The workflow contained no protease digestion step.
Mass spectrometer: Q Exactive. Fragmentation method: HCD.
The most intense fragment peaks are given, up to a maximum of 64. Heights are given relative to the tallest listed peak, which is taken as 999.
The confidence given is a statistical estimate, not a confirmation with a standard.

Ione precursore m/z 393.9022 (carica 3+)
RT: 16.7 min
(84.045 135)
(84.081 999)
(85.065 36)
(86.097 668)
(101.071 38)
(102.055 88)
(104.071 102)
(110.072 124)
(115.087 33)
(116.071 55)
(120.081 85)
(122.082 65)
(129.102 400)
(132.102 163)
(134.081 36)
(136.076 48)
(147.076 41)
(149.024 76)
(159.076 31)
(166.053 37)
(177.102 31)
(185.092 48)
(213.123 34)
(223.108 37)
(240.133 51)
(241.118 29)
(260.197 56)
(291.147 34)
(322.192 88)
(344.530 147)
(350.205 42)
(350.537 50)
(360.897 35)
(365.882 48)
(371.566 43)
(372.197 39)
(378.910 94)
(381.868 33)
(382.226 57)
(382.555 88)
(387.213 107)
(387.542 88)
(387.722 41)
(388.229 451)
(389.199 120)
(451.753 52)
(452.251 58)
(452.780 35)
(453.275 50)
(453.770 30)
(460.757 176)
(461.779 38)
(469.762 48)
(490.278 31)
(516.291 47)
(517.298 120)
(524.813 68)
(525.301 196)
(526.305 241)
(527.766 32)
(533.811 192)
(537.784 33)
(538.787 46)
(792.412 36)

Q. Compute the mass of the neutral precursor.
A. The expression (m/z − 1.00728) × 3 evaluates to 1178.685 Da.

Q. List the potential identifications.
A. KEQQLRHKL [0.98]

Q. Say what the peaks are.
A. 84.045 is immonium E-H2O, 84.081 is immonium K-NH3, 86.097 is immonium L/I, 101.071 is immonium Q, 102.055 is immonium E, 110.072 is immonium H, 132.102 is y1, 185.092 is b3-NH3 2+, 240.133 is b2-H2O, 241.118 is b2-NH3, 260.197 is y2, 388.229 is precursor-NH3 3+, 451.753 is b7-H2O 2+, 452.251 is b7-H2O 2+ isotope, 453.275 is y7-NH3 2+, 460.757 is b7 2+, 461.779 is y7 2+, 516.291 is b8-NH3 2+, 517.298 is y8-H2O 2+, 526.305 is y8 2+

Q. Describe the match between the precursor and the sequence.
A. Calc. m/z 393.9034, error -3.1 ppm.

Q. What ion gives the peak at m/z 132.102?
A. The signal at m/z 132.102 is annotated y1: the last residue (L), charge 1+.